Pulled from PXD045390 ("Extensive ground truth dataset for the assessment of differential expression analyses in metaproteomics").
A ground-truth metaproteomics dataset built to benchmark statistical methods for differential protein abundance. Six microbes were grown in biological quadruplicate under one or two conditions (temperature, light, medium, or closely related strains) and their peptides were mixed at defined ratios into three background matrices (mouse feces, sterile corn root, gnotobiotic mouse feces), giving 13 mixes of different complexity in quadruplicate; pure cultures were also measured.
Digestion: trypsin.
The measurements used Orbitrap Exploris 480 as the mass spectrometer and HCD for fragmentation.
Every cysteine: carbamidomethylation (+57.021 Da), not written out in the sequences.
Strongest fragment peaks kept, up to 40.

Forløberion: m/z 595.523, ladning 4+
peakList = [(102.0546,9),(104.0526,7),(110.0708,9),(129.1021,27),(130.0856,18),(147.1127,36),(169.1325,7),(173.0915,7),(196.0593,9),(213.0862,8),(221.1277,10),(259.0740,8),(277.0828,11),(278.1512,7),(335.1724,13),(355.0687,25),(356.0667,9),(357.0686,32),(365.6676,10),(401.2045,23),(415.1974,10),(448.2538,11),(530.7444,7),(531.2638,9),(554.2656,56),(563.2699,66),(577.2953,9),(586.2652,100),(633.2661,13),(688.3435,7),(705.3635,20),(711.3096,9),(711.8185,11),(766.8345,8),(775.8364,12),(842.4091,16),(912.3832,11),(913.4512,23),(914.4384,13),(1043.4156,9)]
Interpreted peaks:
| m/z | ion |
|---|---|
| 147.1127 | y1 +K |
| 711.3096 | y12++ |
| 775.8364 | y13++ +E |
| 633.2661 | b6 |
| 365.6676 | b7++ +P |
| 415.1974 | b8++ +V |
| 129.1021 | y1-H2O |
| 130.0856 | y1-NH3 |
| 766.8345 | y13-H2O++ |
| 173.0915 | a2 |
| 102.0546 | immonium E |
| 104.0526 | immonium M |
| 110.0708 | immonium H |
Assignment: AEHHTGPVETGAPM[Oxidation]DYKEHEK
Match probability: 90%
Mods: oxidation on M14
Elemental formula: C101H151N29O36S
Intensity explained: 25%
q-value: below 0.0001
Measured neutral mass: 2378.063 Da
Stretches of unproven order: A1-G6, T10-E20
Likely interfering peptide: EM[Oxidation]AHQELGMK (2+), giving b2 277.0828, y2 278.1512, y3 335.1724, y4 448.2538, y5 577.2953, y7 842.4091, b8 912.3832, y8 913.4512, b9 1043.4156